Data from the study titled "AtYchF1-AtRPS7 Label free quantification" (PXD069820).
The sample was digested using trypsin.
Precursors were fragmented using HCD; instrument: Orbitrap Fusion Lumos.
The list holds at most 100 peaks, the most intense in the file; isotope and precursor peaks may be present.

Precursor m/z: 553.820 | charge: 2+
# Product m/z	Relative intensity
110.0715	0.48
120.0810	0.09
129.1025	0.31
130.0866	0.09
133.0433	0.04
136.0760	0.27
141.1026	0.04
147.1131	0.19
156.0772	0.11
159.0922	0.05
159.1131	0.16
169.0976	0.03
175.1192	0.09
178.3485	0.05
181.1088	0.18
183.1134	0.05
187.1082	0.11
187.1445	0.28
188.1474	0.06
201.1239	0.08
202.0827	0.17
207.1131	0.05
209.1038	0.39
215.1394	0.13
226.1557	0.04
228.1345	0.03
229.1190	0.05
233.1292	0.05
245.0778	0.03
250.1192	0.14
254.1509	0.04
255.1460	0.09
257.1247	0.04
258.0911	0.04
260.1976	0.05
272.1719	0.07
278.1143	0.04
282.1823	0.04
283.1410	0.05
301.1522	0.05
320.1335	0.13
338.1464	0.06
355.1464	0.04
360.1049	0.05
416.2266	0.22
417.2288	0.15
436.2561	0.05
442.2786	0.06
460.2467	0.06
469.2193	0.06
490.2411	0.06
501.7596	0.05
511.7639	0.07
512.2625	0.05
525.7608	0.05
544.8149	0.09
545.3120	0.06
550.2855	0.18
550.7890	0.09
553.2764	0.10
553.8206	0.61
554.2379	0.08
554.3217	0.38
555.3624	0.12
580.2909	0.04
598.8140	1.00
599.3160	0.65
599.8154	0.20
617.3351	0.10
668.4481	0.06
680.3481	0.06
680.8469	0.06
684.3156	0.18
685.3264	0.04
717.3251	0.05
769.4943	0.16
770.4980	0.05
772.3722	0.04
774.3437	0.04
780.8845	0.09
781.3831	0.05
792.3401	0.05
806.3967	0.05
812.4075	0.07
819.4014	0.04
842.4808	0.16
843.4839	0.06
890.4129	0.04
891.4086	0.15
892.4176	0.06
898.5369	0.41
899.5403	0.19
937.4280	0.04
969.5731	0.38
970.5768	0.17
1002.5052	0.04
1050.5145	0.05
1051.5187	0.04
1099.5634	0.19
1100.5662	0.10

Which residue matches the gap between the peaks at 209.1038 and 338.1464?
Peak-to-peak difference 129.0426; matches glutamate (E), residue mass 129.0426.

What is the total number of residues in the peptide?
The peptide has 10 residues.

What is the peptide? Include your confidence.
{"HAETILAVPR": "99%"}

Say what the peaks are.
precursor²⁺ = 553.8206; imm. H = 110.0715; y8 = 898.5369; b2 = 209.1038; precursor²⁺ iso1 = 554.3217; y9 = 969.5731; y8 iso1 = 899.5403; a2 = 181.1088; y9 iso1 = 970.5768; y7 = 769.4943; b3-H2O = 320.1335; y2-NH3 = 255.1460; y1 = 175.1192; precursor-H2O²⁺ = 544.8149; y2 = 272.1719; y6 = 668.4481; y4 = 442.2786; precursor-H2O²⁺ iso1 = 545.3120; b3 = 338.1464; y7 iso1 = 770.4980
Likely also present: VSNYPPC[Carbamidomethyl]PKPEMIK/3 at m/z 553.95, with y1 = 147.1131; b2 = 187.1082; y2 = 260.1976; b3 = 301.1522; y5 = 617.3351; y7 = 842.4808; y9 = 1099.5634